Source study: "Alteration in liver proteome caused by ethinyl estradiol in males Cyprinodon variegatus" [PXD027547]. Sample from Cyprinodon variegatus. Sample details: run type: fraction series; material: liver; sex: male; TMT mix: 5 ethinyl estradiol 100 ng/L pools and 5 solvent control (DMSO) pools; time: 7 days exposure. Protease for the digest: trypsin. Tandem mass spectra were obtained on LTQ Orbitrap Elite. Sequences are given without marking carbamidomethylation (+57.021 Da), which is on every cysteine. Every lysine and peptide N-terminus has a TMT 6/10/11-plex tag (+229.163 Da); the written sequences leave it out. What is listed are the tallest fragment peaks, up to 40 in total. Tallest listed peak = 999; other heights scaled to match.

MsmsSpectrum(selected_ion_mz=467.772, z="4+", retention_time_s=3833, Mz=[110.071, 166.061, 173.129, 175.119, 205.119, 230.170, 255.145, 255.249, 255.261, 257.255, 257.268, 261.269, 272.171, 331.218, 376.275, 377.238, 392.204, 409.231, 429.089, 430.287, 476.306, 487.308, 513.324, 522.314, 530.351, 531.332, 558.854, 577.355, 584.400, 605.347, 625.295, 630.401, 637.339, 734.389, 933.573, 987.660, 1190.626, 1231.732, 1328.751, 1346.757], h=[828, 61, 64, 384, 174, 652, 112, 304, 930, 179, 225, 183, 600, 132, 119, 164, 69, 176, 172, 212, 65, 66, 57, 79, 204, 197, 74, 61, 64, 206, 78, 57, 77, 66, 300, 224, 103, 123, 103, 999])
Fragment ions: {"110.071": "immonium H", "175.119": "y1", "205.119": "y3++", "230.170": "cleaved tag", "255.145": "y2-NH3", "272.171": "y2", "331.218": "b1", "392.204": "y3-NH3", "409.231": "y3", "430.287": "b2", "487.308": "int KE", "513.324": "b3-H2O", "522.314": "y4", "531.332": "b3", "558.854": "b6++", "630.401": "b4", "637.339": "y5", "987.660": "b5", "1231.732": "b7", "1328.751": "b8-H2O", "1346.757": "b8"}
Likeliest peptide: TVTVKEDDIHPR
Estimated confidence: near certain
PTMs: only the fixed ones; Molecular formula: C76[13C]8H140N20[15N]2O25; Intensity explained: 60%; Organism: Cyprinodon variegatus; Observed mass: 1867.059 Da; Order not fixed by the main ion series: none